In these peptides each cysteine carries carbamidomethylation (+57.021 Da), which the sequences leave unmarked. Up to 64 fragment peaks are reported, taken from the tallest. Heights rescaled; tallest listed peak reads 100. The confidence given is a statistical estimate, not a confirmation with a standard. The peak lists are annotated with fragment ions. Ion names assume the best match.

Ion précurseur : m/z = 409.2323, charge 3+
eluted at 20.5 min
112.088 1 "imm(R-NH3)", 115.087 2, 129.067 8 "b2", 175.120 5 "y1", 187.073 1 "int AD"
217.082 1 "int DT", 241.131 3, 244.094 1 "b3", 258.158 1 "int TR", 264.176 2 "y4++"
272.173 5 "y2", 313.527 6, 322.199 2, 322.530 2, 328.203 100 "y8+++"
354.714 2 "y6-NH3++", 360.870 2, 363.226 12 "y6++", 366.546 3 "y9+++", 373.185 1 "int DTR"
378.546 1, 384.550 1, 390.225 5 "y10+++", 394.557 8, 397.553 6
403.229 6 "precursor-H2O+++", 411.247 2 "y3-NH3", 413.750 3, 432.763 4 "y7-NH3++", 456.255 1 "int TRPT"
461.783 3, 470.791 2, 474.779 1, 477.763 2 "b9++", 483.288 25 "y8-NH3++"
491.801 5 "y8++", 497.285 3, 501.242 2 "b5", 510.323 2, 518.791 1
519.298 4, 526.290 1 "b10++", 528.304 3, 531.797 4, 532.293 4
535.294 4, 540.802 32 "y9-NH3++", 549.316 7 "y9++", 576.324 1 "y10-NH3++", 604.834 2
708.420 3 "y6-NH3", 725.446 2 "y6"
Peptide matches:
#1 GADTRPTVRPR: very high, 99%
Mods: none
Formula: C50H88N20O16
Theoretical neutral mass: 1224.6687 Da
Matched intensity: 77%
From protein: NADH dehydrogenase [ubiquinone] iron-sulfur protein 3, mitochondrial (NDUFS3, O75489)
Location: 40-50
Measured neutral mass: 1224.675 Da
Stretches of unproven order: T4-R5, P6-T7, V8-R9

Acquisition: Organism of origin: Homo sapiens. Precursors were fragmented using HCD.